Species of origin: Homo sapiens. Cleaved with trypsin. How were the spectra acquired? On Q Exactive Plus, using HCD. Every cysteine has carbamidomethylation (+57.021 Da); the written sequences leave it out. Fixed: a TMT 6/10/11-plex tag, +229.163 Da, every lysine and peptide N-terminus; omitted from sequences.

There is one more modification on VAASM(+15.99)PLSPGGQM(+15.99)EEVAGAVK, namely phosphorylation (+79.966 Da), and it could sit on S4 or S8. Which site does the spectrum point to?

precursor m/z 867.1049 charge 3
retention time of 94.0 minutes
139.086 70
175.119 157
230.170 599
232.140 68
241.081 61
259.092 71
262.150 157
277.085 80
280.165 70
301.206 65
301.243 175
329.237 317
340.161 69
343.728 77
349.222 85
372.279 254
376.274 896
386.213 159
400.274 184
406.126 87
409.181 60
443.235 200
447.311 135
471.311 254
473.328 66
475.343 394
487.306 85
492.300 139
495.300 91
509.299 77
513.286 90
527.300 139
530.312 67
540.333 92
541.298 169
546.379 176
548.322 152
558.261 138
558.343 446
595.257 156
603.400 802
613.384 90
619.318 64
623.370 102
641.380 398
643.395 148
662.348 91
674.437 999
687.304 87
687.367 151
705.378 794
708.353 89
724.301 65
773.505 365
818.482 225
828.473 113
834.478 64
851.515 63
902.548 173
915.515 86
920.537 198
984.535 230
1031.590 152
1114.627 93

The site turns out to be S8: VAASM(+15.99)PLS(+79.97)PGGQM(+15.99)EEVAGAVK. Compatible with b4 at 558.343, b5 at 705.378 and b7 at 915.515: S8. Not compatible: S4.

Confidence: near certain
What each peak is: cleaved tag 230.170; internal-EE-H2O 241.081; internal-EE 259.092; internal-M(+15.99)E 277.085; a1 301.243; b1 329.237; internal-PGGQ 340.161; a2 372.279; y1 376.274; b2 400.274; internal-M(+15.99)EE 406.126; b3 471.311; y2 475.343; b4-H2O 540.333; y3 546.379; b4 558.343; y4 603.400; b5-CH4SO 641.380; y5 674.437; b5-H2O 687.367; b5 705.378; y6 773.505; b7-CH4SO 851.515; y7 902.548; b7 915.515; b8-H3PO4 984.535; y8 1031.590; y9-CH4SO 1114.627